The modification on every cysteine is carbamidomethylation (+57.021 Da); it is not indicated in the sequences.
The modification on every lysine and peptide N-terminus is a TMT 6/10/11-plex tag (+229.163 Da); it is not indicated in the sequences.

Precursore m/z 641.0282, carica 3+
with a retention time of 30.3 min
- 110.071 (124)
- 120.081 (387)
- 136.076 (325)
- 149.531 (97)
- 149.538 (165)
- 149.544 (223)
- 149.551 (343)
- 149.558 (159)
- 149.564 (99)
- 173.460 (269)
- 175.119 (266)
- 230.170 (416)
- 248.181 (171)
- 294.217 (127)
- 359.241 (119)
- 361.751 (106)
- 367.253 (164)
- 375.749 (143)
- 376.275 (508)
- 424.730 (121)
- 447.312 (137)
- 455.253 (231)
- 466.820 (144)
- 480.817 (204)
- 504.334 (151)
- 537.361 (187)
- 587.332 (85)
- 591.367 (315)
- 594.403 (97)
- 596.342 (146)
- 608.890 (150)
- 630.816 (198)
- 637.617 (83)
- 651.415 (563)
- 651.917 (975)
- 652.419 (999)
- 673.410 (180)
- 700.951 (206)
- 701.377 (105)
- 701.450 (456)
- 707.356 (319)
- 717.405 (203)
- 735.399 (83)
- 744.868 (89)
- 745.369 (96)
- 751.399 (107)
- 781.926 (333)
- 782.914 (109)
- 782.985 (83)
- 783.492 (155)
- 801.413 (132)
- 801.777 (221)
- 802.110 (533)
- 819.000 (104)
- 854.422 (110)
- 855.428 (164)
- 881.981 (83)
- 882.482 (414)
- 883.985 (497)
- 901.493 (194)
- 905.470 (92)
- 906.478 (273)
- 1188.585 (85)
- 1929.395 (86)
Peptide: not identified
Neutral mass: 1920.063 Da

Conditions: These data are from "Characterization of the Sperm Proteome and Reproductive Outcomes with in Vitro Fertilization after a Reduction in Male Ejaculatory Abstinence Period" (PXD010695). This one is from Homo sapiens. The study asks why semen from a short ejaculatory abstinence gives better sperm quality and IVF outcomes. Normal men gave a semen sample after 3–7 days of abstinence and a second one after 1–3 hours, and sperm proteomes and protein lysine modifications were compared between the two abstinence periods. Recorded for this sample: material: sperm from semen; clinical group: normal. Enzyme: trypsin. MS2 spectra: HCD, acquired on Orbitrap Fusion.